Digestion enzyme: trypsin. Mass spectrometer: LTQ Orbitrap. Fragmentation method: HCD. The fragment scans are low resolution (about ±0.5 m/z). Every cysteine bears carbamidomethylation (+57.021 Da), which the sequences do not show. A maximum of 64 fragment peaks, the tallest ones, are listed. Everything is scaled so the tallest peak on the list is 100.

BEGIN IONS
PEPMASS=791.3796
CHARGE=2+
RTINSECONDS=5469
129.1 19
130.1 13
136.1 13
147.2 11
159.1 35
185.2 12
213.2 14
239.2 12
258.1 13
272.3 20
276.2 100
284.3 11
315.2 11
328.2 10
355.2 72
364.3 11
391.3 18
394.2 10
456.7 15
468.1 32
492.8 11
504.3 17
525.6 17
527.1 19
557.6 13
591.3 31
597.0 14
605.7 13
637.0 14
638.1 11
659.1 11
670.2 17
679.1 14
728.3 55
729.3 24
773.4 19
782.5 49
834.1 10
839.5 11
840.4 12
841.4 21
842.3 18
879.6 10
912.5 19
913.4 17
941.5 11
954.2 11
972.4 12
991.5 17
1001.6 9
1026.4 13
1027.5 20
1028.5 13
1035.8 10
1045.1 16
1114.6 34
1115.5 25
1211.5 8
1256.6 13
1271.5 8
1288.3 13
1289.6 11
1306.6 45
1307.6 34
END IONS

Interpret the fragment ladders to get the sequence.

The precursor ion at m/z 791.3796 carries charge 2+, so its neutral mass is 1580.745 Da.

y ions, from the C-terminus, starting at water plus a proton (19.018):
y2 276.2: +257.2 = a mass that would fit A + W, or C(+57.02) + P, or E + K/Q, or R + T
y3 391.3: +115.1 = D
y4 504.3: +113.0 = L/I
y5 591.3: +87.0 = S
y6 728.3: +137.0 = H
y7 841.4: +113.1 = L/I
y8 912.5: +71.1 = A
y9 1027.5: +115.0 = D
y10 1114.6: +87.1 = S
The last y ion falls 467.2 short of MH+, which corresponds to an unresolved gap

b series, N-terminal residue first, counted from a proton (1.007):
b? 355.2: +354.2 = an unresolved gap
b? 468.1: +112.9 = L/I
b? 670.2: +202.1 = a mass that would fit A + M, or D + S, or T + T
b? 991.5: +321.3 = an unresolved gap
b? 1306.6: +315.1 = a mass that would fit E + W
Subtract the last b ion from the whole peptide (MH+, less water): 257.1 = a mass that would fit A + W, or C(+57.02) + P, or E + K/Q, or R + T

The steps fix [354.2]LSDALHSLD[257.2], where a mass stands for residues that they leave open. Any L could be I.

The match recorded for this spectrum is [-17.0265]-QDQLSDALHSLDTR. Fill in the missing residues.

354.2 = [-17.0265]-QDQ (calculated 354.118)
257.2 = TR (calculated 257.149)
The whole peptide comes to 1580.743 Da, against 1580.745 measured.

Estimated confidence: 99%
What each peak is:
y2 276.2
b3 355.2
y6 728.3
precursor-H2O(2+) 782.5
b12 1306.6
b12 iso1 1307.6
y10 1114.6
b4 468.1
y5 591.3
y10 iso1 1115.5
y6 iso1 729.3
y7 841.4
y9 1027.5
y8 912.5
y3 391.3
y4 504.3
b9 991.5
b6 670.2
y9 iso1 1028.5
b12-NH3 1289.6